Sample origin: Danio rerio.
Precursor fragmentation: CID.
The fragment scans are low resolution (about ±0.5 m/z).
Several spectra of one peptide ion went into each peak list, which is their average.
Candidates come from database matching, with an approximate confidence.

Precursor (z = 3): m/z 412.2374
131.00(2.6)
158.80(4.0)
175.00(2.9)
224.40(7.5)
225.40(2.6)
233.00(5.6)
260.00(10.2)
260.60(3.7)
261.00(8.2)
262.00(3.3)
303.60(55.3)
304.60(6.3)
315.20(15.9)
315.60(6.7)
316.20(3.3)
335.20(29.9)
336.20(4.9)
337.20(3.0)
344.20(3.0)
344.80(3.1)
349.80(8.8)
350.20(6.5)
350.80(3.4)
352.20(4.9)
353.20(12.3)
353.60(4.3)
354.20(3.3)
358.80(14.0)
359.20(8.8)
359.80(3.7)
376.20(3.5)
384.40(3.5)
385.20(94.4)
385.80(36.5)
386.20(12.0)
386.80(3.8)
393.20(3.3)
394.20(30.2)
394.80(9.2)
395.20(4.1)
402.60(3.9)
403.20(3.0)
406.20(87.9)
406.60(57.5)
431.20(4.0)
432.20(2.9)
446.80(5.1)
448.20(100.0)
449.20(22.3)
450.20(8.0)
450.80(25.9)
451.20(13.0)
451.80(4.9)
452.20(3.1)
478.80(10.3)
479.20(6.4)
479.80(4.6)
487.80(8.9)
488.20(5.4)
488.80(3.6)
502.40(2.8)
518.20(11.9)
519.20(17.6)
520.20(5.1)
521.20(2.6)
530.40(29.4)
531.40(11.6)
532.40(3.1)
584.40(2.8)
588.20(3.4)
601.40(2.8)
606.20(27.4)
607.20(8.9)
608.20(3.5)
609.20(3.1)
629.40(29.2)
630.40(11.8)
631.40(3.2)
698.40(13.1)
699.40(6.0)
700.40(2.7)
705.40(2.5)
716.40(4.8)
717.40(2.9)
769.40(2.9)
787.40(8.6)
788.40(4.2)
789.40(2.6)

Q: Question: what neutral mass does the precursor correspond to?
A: Applying (m/z − 1.00728) × 3 yields 1233.690 Da.

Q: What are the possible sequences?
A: FLAVVVSALC(cam)R [secure, 99%]

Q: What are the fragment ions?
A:
- y5 2+, 303.60
- b6 2+, 315.20
- y2, 335.20
- b7-H2O 2+, 349.80
- y6 2+, 353.20
- b7 2+, 358.80
- b8-H2O 2+, 385.20
- b8 2+, 394.20
- precursor-H2O 3+, 406.20
- y3, 448.20
- y3 isotope, 449.20
- b9 2+, 450.80
- y9-H2O 2+, 478.80
- y9 2+, 487.80
- y4, 519.20
- y4 isotope, 520.20
- b5, 530.40
- b5 isotope, 531.40
- y5, 606.20
- y5 isotope, 607.20
- b6, 629.40
- b6 isotope, 630.40
- b7-H2O, 698.40
- b7-H2O isotope, 699.40
- y6, 705.40
- b7, 716.40
- b7 isotope, 717.40
- b8, 787.40
- b8 isotope, 788.40